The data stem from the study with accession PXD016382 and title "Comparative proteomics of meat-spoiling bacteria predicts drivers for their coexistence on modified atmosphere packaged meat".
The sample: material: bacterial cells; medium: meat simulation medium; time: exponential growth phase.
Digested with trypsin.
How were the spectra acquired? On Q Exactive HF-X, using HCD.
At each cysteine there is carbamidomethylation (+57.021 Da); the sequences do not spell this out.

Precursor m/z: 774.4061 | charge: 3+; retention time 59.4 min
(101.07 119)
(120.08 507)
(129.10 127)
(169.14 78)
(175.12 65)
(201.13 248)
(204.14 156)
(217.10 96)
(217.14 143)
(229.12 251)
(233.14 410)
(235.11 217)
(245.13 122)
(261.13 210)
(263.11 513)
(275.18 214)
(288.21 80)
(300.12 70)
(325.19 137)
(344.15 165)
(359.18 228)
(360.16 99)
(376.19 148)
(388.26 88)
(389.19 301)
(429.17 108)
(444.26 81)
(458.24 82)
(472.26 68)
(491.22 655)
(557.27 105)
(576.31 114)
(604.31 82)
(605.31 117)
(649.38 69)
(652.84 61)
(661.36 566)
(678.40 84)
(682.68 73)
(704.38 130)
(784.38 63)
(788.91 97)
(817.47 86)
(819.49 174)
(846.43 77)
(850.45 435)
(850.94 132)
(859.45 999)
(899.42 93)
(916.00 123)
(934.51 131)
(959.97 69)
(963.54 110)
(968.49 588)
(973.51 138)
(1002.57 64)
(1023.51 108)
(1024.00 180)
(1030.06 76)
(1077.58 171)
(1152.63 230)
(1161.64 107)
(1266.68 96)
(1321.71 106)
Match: FDIDIPSDEKNLDGLNFLAGK (prob. 0.99)
Modifications: none; Calculated mass: 2320.1587 Da; Share of listed intensity explained: 54%; Cleavages seen: 11 of 20; From protein: Glucose-6-phosphate isomerase (pgi, A0A1D2LA04); Position in protein: 336-356
Interpreted peaks:
(101.07 119) none
(120.08 507) F immonium
(129.10 127) y1-H2O
(169.14 78) none
(175.12 65) none
(201.13 248) internal DI-CO
(204.14 156) y2
(217.10 96) none
(217.14 143) none
(229.12 251) internal DI
(233.14 410) none
(235.11 217) a2
(245.13 122) none
(261.13 210) none
(263.11 513) b2
(275.18 214) y3
(288.21 80) none
(300.12 70) internal PSD
(325.19 137) y6²⁺
(344.15 165) internal DID
(359.18 228) none
(360.16 99) none
(376.19 148) b3
(388.26 88) y4
(389.19 301) none
(429.17 108) internal PSDE
(444.26 81) none
(458.24 82) none
(472.26 68) none
(491.22 655) b4
(557.27 105) internal PSDEK
(576.31 114) a5
(604.31 82) b5
(605.31 117) none
(649.38 69) y6
(652.84 61) none
(661.36 566) none
(678.40 84) none
(682.68 73) none
(704.38 130) none
(784.38 63) none
(788.91 97) none
(817.47 86) none
(819.49 174) y8
(846.43 77) none
(850.45 435) y16-H2O²⁺
(850.94 132) y16-NH3²⁺
(859.45 999) y16²⁺
(899.42 93) none
(916.00 123) y17²⁺
(934.51 131) y9
(959.97 69) none
(963.54 110) none
(968.49 588) none
(973.51 138) y18²⁺
(1002.57 64) none
(1023.51 108) none
(1024.00 180) none
(1030.06 76) y19²⁺
(1077.58 171) none
(1152.63 230) none
(1161.64 107) y11
(1266.68 96) none
(1321.71 106) none
Probably co-isolated: M[Oxidation]IQPFDFYNPTHIVFGPER/3 at m/z 775.39, with y1 175.12, b2 261.13, b3 389.19, y4 458.24, y5 605.31, y6 704.38, y7 817.47, y10 1152.63, y11 1266.68